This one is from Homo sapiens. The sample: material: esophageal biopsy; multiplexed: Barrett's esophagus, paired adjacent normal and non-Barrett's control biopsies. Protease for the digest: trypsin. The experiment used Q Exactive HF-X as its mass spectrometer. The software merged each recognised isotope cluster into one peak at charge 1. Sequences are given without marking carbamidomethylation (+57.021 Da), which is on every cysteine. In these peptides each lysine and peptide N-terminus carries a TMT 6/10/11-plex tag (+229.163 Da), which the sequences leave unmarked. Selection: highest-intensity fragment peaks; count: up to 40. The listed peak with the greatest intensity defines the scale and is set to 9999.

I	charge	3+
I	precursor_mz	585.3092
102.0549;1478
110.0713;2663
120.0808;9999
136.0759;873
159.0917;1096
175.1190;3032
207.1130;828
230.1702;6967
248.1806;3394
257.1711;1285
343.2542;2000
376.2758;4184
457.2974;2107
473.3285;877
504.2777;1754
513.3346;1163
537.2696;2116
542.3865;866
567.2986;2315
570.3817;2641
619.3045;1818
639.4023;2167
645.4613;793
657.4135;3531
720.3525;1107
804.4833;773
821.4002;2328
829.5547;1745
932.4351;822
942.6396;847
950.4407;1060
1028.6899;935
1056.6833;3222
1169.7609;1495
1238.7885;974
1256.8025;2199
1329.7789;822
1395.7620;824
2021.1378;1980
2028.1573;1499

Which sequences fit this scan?
* IGGLSFETTDESLR, high

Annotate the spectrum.
120.08 (Imm-F); 230.17 (intact tag); 657.41 (b5); 175.12 (y1); 570.38 (b4); 821.40 (y7); 639.40 (b5-H2O); 457.30 (b3); 343.25 (b1); 619.30 (y5); 504.28 (y4); 102.05 (Imm-E); 720.35 (y6); 950.44 (y8); 542.39 (a4); 932.44 (y8-H2O); 804.48 (b6)

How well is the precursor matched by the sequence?
The m/z should be 585.3105 in theory, so the error is -2.2 ppm.

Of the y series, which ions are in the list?
y1, y4, y5, y6, y7 and y8.